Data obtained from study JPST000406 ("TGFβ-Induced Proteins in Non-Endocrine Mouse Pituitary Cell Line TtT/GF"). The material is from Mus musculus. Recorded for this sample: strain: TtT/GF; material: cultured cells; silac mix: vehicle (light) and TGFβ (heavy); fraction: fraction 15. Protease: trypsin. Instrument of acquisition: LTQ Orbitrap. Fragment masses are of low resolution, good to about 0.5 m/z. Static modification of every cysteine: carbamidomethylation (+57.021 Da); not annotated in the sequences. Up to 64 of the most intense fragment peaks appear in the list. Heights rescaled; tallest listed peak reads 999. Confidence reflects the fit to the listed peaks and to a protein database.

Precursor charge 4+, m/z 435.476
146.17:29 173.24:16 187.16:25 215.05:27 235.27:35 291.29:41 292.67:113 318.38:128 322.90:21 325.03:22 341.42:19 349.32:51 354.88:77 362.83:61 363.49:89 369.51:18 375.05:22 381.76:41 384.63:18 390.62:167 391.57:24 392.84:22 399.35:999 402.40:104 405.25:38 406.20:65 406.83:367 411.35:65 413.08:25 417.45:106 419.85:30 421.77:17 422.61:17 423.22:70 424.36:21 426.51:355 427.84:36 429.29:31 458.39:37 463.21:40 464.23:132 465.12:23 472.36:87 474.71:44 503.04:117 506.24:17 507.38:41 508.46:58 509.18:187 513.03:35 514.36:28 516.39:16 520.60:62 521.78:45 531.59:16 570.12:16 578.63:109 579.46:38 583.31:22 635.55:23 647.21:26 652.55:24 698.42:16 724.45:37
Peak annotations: 187.16: a2; 215.05: b2; 318.38: y2; 406.83: y6^2; 464.23: b8^2 or y11^3; 472.36: y7^2; 509.18: y12^3; 578.63: b10^2 or y9^2; 583.31: b5
Sequences that fit:
1. DVK(+6)PHNVMIDHEHR(+6) [99%]
Mods: a heavy SILAC label on K3 and a heavy SILAC label on R14
Elemental formula: C61[13C]12H115N25O22S
Bond coverage: 5 of 13
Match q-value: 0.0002
From protein: Casein kinase II subunit alpha (Csnk2a1, Q60737)
Position in protein: 156-169
Protein's organism: Mus musculus
Observed mass: 1737.875 Da